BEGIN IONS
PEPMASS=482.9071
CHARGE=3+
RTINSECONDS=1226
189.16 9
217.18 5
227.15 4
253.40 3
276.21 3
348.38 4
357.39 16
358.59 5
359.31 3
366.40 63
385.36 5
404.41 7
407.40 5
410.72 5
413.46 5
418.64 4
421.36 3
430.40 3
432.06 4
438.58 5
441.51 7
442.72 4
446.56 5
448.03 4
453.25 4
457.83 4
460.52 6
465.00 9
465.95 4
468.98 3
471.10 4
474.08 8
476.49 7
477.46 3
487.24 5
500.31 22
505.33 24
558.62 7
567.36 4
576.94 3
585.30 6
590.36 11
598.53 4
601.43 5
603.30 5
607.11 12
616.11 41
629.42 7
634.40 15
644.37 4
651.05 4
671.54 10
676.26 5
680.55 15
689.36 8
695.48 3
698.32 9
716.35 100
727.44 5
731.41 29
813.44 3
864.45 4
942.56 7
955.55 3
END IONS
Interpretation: SEDRLDPETKEK (99%)
Modifications: none | Theoretical neutral mass: 1445.6998 Da | Mass error: -0.2 ppm | Backbone bonds with an ion: 8 of 11 | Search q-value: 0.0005 | Order taken from the database: D3-L5, E11-K12
Fragment annotation:
716.35  b6
366.40  y6²⁺
616.11  y10²⁺
731.41  y6
505.33  y4
357.39  y6-H2O²⁺
680.55  y11²⁺
634.40  y5
671.54  y11-H2O²⁺
189.16  a2
698.32  b6-H2O
404.41  y3
601.43  b5
407.40  b7²⁺
217.18  b2
276.21  y2
813.44  b7

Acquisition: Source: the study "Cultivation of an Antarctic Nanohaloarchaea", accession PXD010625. Experimental condition: run type: fraction series; organism: Candidatus Nanohaloarchaeum antarcticus with Halorubrum lacusprofundi (enrichment co-culture); material: cells (whole cell protein extract); extract: SDS-PAGE gel slice, in-gel trypsin digest; fraction: gel slice 175-315 kDa. Digestion: trypsin. Instrument of acquisition: Orbitrap Fusion Lumos. The fragment scans are low resolution (about ±0.5 m/z).